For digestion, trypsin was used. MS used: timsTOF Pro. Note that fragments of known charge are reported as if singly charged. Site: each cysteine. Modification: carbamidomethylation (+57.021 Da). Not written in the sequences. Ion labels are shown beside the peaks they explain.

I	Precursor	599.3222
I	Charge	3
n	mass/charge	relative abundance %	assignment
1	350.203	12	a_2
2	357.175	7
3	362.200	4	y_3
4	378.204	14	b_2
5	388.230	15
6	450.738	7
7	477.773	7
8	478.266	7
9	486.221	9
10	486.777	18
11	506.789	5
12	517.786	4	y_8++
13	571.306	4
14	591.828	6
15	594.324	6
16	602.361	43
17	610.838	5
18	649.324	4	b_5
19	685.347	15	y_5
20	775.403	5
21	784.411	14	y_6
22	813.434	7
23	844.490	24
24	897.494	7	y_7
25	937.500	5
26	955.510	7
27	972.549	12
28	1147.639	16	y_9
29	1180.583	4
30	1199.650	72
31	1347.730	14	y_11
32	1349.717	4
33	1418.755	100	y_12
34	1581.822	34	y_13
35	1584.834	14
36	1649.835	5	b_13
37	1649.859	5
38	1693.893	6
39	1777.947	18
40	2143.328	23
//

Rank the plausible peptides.
K(hib)YAAELHLVHWNTK, good, 90%